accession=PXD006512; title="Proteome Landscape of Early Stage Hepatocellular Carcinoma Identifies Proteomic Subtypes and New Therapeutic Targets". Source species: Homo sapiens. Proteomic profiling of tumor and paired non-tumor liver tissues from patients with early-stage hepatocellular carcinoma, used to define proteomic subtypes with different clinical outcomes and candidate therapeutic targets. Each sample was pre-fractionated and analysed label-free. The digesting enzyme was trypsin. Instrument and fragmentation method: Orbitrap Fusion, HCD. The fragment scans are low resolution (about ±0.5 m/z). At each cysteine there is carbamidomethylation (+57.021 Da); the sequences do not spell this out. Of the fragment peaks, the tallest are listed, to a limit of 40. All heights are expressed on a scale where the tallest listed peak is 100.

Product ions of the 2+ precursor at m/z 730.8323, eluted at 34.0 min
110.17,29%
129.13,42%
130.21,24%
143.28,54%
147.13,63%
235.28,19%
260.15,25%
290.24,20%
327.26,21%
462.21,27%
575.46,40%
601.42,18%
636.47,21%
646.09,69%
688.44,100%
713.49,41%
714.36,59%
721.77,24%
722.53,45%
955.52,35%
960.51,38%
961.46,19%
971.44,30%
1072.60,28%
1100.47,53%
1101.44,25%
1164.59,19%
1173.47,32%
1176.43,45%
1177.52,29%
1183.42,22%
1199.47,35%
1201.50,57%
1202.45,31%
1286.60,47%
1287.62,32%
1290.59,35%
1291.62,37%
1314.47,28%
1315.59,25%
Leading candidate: GLNSESMTEETLK and a sodium ion in place of a proton (+21.982 Da), position not fixed by the fragments, very likely, 90%
Observed mass: 1459.650 Da
Ion assignments:
- y(1)-H2O, 129.13
- a(2), 143.28
- y(1), 147.13
- y(2), 260.15
- y(11)^2+, 646.09
- precursor-H2O^2+, 721.77
- y(8), 960.51
- y(8) M+1, 961.46
- b(9), 971.44
- b(10), 1100.47
- b(10) M+1, 1101.44
- y(10), 1176.43
- y(10) M+1, 1177.52
- b(11)-H2O, 1183.42
- b(11), 1201.50
- b(11) M+1, 1202.45
- y(11), 1290.59
- b(12), 1314.47
- b(12) M+1, 1315.59